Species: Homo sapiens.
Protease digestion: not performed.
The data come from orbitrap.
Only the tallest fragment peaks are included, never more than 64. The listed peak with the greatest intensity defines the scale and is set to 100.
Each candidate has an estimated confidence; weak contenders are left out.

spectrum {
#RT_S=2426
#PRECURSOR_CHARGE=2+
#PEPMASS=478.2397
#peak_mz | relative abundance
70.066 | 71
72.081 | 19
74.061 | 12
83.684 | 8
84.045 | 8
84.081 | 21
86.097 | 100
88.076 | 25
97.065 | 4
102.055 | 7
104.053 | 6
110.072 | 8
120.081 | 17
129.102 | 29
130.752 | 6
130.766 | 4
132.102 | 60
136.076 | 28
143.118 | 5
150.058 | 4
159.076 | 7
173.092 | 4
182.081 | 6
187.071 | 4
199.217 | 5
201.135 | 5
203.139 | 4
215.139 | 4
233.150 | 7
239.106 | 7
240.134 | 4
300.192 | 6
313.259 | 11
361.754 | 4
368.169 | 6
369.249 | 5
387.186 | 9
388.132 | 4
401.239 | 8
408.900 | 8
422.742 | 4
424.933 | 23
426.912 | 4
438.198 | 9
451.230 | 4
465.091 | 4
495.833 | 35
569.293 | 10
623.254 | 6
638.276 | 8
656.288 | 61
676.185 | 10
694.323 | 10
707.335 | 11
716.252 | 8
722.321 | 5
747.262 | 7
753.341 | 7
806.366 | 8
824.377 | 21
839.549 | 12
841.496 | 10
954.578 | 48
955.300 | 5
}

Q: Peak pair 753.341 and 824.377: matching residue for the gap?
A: The gap comes to 71.036. The residue that fits is alanine (A), residue mass 71.037.

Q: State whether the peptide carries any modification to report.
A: No, none.

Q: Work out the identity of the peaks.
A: y1 at 132.102, y2 at 203.139, y3 at 300.192, y6 at 569.293, b3 at 387.186, b6 at 656.288, b7 at 753.341, b8 at 824.377, b2-H2O at 240.134, b6-H2O at 638.276, b7-H2O 2+ at 368.169, b8-H2O at 806.366, internal PDGPA at 438.198, Imm-P at 70.066, Imm-E-H2O at 84.045, Imm-K-NH3 at 84.081, Imm-L/I at 86.097, Imm-E at 102.055

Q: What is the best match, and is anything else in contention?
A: KEEPDGPAL (secure)

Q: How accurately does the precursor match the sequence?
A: The theoretical value, m/z 478.2402, yields a relative error of -1.0 ppm.